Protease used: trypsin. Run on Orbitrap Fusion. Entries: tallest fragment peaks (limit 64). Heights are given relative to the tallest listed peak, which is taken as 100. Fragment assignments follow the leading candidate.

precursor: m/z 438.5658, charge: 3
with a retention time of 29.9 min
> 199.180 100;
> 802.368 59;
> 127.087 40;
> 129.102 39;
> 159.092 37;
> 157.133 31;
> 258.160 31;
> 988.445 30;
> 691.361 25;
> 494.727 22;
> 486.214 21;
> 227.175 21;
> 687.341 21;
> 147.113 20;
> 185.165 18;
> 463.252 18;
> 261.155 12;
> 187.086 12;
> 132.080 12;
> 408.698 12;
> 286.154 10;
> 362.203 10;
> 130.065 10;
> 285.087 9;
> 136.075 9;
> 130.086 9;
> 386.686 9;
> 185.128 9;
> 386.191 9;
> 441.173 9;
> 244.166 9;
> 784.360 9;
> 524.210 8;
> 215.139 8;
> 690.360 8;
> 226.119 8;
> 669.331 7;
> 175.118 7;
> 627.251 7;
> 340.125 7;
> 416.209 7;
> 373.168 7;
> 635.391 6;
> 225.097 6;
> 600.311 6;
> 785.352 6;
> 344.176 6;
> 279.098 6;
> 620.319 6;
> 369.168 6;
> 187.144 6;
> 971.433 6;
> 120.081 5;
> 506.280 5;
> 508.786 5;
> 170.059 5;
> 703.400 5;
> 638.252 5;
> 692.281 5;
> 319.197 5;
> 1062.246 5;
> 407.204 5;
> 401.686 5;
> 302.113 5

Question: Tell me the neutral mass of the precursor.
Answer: Result 1312.676 Da; calc: (m/z − 1.00728) × 3.

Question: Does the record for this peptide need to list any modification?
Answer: Negative.

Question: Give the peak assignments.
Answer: 129.10 -> y1-H2O, 130.09 -> y1-NH3, 147.11 -> y1, 159.09 -> imm W, 199.18 -> a2, 225.10 -> SH internal, 227.18 -> b2, 258.16 -> VW-CO internal, 261.16 -> y2, 286.15 -> VW internal, 302.11 -> WD internal, 340.13 -> DSH internal, 344.18 -> y6²⁺, 362.20 -> y3, 401.69 -> y7²⁺, 441.17 -> DSHT internal, 463.25 -> y4, 486.21 -> y8-NH3²⁺, 494.73 -> y8²⁺, 600.31 -> y5, 669.33 -> y6-H2O, 687.34 -> y6, 784.36 -> y7-H2O, 802.37 -> y7, 988.45 -> y8

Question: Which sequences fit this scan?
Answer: LIVWDSHTTNK
Probability: 99%